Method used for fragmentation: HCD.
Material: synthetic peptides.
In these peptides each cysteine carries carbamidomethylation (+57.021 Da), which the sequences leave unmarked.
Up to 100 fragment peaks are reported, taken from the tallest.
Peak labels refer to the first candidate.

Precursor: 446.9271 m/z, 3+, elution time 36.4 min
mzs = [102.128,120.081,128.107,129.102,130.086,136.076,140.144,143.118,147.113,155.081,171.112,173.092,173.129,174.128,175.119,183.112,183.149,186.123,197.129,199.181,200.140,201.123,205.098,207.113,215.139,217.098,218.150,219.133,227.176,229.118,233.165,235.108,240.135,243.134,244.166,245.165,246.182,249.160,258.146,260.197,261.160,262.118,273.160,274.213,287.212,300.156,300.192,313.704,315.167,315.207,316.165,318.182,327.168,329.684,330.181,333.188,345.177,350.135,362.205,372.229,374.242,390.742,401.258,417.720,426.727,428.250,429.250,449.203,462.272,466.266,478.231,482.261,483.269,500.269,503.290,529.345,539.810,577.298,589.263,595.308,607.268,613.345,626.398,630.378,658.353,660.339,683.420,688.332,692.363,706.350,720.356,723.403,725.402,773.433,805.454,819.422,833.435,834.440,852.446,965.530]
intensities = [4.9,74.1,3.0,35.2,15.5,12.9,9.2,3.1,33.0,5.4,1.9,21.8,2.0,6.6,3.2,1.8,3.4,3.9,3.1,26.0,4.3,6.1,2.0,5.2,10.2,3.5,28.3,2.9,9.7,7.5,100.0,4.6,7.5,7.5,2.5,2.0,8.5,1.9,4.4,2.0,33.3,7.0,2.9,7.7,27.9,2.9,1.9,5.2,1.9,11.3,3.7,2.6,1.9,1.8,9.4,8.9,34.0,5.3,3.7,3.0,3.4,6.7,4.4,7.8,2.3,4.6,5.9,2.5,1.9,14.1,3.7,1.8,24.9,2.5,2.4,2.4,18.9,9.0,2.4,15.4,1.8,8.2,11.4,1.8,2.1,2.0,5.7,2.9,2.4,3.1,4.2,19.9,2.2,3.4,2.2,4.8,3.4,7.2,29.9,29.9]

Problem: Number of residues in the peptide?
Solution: It has 11 residues.

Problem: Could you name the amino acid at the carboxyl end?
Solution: K, lysine.

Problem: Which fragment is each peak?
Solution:
m/z 147.113: y1 +K
m/z 246.182: y2 +V
m/z 466.266: y4 +GY
m/z 595.308: y5 +E
m/z 723.403: y6 +K
m/z 362.205: y6²⁺
m/z 852.446: y7 +E
m/z 426.727: y7²⁺
m/z 965.530: y8 +L
m/z 483.269: y8²⁺
m/z 539.810: y9²⁺ +I
m/z 613.345: y10²⁺ +F
m/z 261.160: b2 +LF
m/z 374.242: b3 +I
m/z 129.102: y1-H2O
m/z 130.086: y1-NH3
m/z 577.298: y5-H2O
m/z 834.440: y7-H2O
m/z 417.720: y7-H2O²⁺
m/z 428.250: b7-H2O²⁺
m/z 233.165: a2
m/z 199.181: internal-IL-CO
m/z 215.139: internal-LE-CO
m/z 227.176: internal-IL
m/z 240.135: internal-EK-H2O
m/z 243.134: internal-LE
m/z 258.146: internal-EK
m/z 315.167: internal-KEG
m/z 350.135: internal-EGY
m/z 449.203: internal-EGYV
m/z 478.231: internal-KEGY
m/z 500.269: internal-LEKE
m/z 503.290: internal-FILE
m/z 120.081: immonium F
m/z 136.076: immonium Y

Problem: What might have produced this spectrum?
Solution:
1) LFILEKEGYVK | near certain

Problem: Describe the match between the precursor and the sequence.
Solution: Since the calculated m/z is 446.9271, the error works out to 0.0 ppm.

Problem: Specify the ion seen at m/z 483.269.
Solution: The peak at m/z 483.269 is assigned to y8²⁺, which represents the last 8 residues (LEKEGYVK), charge 2+.

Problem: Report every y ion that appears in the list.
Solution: y1, y2, y4, y5, y6, y7, y8, y9 and y10.